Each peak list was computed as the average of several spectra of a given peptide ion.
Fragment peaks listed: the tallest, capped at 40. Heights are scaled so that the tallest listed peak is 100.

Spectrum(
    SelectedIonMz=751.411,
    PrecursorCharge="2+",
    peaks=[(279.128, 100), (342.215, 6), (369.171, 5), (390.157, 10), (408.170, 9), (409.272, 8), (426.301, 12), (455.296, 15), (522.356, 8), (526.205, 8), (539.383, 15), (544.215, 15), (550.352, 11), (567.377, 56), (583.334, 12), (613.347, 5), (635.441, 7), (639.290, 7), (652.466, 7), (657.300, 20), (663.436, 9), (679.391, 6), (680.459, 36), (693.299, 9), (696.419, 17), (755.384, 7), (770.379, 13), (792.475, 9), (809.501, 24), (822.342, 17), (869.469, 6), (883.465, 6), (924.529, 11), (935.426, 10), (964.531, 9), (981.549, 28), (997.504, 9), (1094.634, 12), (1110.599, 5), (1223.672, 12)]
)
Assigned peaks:
y2 +PY 279.128
y3 +E 408.170
y6 +N[Deamidated]GI 693.299
y7 +E 822.342
y8 +L 935.426
b5 567.377
b6 +L 680.459
b7 +E 809.501
b8 +N[Deamidated] 924.529
b9 +G 981.549
b10 +I 1094.634
b11 +E 1223.672
y3-H2O 390.157
b5-NH3 550.352
b6-NH3 663.436
b7-NH3 792.475
b9-NH3 964.531
a5 539.383
a6 652.466
Leading candidate: LINLLLEN[Deamidated]GIEPY
Chance of being right: 99%
Competing matches: none
Modifications: deamidation on N8
Monoisotopic mass: 1500.8076 Da
Matched intensity: 67%
Bond coverage: 7 of 12

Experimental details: Organism of origin: Zea mays. The method of fragmentation was CID.